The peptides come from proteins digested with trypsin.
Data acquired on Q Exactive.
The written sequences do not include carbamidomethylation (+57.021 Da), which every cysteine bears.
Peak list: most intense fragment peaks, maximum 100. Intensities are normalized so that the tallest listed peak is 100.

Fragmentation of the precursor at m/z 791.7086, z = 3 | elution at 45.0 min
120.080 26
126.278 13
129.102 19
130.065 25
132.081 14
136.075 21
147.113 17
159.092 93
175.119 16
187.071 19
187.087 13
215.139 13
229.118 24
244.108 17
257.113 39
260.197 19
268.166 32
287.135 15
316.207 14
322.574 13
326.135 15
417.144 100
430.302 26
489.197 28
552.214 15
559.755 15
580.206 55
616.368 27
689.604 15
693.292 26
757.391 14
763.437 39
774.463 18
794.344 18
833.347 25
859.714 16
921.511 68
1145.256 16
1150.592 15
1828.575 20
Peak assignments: y1 +K (147.113), y2 +L (260.197), y4 +GL (430.302), y6 +GE (616.368), y7 +F (763.437), y9 +GT (921.511), b2 +(+26)-TE (257.113), b3 +C (417.144), b4 +Y (580.206), b5 +I (693.292), b6 +T (794.344), y1-18 (129.102), b7-18 (833.347), a2 (229.118), a4 (552.214), internal GE (187.071), internal IT (215.139), internal GW (244.108), internal TQG (287.135), imm(F) (120.080), imm(Y) (136.075), imm(W) (159.092)
Suggested sequence: (+26)-TECYITGWGETQGTFGEGLLK
Certainty: highly likely
Next best: -
Mods: an acetaldehyde adduct on the N-terminus | Calculated mass: 2372.0995 Da | Precursor mass error: +1.9 ppm | Share of listed intensity explained: 70% | Backbone bonds with an ion: 11 of 20 | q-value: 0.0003 | Measured neutral mass: 2372.104 Da | Stretches of unproven order: T1-E2, G7-Q12, G13-T14, G16-E17, G18-L19